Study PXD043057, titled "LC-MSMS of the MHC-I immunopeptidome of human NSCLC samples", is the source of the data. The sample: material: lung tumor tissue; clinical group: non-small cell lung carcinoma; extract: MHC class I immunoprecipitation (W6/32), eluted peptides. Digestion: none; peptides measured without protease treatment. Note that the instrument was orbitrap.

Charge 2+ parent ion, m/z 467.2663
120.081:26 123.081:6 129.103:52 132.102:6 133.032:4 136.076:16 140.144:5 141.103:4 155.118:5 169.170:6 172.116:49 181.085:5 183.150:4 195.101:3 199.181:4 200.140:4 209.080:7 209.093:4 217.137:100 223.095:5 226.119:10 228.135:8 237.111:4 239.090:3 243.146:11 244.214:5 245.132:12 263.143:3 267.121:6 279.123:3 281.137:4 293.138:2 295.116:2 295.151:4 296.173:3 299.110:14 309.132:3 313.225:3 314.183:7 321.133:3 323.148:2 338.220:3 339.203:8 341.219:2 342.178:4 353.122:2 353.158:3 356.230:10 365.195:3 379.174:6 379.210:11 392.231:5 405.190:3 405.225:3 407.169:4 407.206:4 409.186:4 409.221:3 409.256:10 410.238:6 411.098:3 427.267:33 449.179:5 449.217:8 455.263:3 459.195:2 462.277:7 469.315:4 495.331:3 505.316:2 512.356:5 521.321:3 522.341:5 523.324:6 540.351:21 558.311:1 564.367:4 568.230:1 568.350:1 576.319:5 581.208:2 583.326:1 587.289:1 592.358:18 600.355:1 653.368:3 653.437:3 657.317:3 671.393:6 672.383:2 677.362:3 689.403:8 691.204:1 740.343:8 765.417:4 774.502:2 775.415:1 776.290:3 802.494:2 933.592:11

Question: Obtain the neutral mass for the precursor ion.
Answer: It is 932.518 Da, since (m/z − 1.00728) × 2 gives that value.

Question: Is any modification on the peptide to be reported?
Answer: No.

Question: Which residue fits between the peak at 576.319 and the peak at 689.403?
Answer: They sit 113.084 apart, and that matches leucine or isoleucine (L/I) (residue mass 113.084).

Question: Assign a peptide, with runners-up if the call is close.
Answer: MILNKALM
P(correct): 99%

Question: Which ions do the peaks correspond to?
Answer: a2 (217.137); b2 (245.132); y2 (263.143); KAL internal (313.225); NKA internal (314.183); ILN internal (341.219); LNK internal (356.230); LNKA internal (427.267); y4 (462.277); ILNK internal (469.315); y5 (576.319); b5-NH3 (583.326); b5 (600.355); b6 (671.393); y6-NH3 (672.383); y6 (689.403); y7 (802.494)

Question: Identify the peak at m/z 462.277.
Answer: m/z 462.277 is y4: the last 4 residues (KALM), charge 1+.